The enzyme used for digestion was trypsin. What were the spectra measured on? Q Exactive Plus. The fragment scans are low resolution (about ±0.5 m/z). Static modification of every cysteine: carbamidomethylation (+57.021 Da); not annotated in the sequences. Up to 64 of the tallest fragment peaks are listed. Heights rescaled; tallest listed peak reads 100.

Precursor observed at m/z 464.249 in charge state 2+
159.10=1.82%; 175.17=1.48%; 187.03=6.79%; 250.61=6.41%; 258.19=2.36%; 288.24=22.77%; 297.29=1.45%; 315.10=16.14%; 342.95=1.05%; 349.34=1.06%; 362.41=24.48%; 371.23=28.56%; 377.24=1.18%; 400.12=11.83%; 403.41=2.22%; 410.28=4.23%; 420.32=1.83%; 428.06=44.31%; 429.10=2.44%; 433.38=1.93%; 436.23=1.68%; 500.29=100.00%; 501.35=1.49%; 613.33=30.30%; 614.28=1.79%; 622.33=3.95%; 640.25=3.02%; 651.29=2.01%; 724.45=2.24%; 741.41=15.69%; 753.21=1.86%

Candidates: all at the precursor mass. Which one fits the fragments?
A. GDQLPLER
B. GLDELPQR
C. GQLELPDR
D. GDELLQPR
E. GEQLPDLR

Chosen: E (GEQLPDLR).

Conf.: very high, 99%
Marked peaks:
| m/z | ion |
|---|---|
| 187.03 | b2 |
| 250.61 | y4^2 |
| 288.24 | y2 |
| 315.10 | b3 |
| 362.41 | y6-H2O^2 |
| 371.23 | y6^2 |
| 400.12 | a4 |
| 410.28 | b4-H2O |
| 428.06 | b4 |
| 429.10 | b4 isotope |
| 500.29 | y4 |
| 501.35 | y4 isotope |
| 613.33 | y5 |
| 614.28 | y5 isotope |
| 622.33 | b6-H2O |
| 640.25 | b6 |
| 724.45 | y6-NH3 |
| 741.41 | y6 |